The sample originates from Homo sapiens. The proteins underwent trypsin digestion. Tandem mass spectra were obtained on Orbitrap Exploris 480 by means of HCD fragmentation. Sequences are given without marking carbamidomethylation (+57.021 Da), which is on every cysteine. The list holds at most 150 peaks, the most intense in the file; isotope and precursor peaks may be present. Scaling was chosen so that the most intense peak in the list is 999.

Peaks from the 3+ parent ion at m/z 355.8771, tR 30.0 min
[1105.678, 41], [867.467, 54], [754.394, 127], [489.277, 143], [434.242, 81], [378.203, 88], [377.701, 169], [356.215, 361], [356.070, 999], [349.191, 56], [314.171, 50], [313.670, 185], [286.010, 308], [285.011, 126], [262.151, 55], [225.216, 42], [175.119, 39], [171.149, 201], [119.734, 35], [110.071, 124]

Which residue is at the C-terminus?
Arginine, R.

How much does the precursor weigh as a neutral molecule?
Using (m/z − 1.00728) × 3, the mass is 1064.609 Da.

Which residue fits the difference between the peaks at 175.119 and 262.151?
Gap: 87.032 | Match: serine (S) | Residue mass: 87.032

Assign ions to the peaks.
110.071 H immonium | 171.149 a2 | 175.119 y1 | 262.151 y2 | 313.670 y5^2 | 314.171 y5^2+i | 349.191 y6^2 | 377.701 y7^2 | 378.203 y7^2+i | 434.242 y8^2 | 489.277 y4 | 754.394 y7

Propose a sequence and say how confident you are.
VVLGAHNLSR
Confidence: 99%